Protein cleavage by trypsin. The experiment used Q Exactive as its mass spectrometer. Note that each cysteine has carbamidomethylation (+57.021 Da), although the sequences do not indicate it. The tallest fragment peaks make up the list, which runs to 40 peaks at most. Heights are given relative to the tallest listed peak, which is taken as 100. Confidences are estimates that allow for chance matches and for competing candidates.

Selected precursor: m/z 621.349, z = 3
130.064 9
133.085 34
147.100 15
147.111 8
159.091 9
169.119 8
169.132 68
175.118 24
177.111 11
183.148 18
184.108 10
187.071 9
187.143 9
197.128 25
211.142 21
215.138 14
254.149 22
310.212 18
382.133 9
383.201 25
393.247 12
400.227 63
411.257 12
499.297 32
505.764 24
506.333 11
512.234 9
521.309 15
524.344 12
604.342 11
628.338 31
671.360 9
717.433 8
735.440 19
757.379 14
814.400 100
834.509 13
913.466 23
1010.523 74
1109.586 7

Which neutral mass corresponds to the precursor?
First m/z − 1.00728, then × 3: 1861.025 Da.

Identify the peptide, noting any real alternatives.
{"AGTPIVTLVPVGEEVPQR": "secure, 99%"}

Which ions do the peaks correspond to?
169.132 = VP-28 internal; 175.118 = y1; 183.148 = PI-28 internal; 187.071 = GE internal; 187.143 = TL-28 internal; 197.128 = VP internal; 211.142 = PI internal; 215.138 = TL internal; 254.149 = PVG internal; 310.212 = PIV internal; 383.201 = y3-17; 400.227 = y3; 411.257 = TPIV internal; 499.297 = y4; 505.764 = y9(2+); 512.234 = PVGEE internal; 521.309 = b6-18; 524.344 = PIVTL internal; 628.338 = y5; 735.440 = b8-18; 757.379 = y6; 814.400 = y7; 834.509 = b9-18; 913.466 = y8; 1010.523 = y9; 1109.586 = y10

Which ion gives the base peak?
The m/z 814.400 peak is y7, meaning the last 7 residues (GEEVPQR), charge 1+.

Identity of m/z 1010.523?
The ion observed at m/z 1010.523 is y9. It represents the last 9 residues (PVGEEVPQR), charge 1+.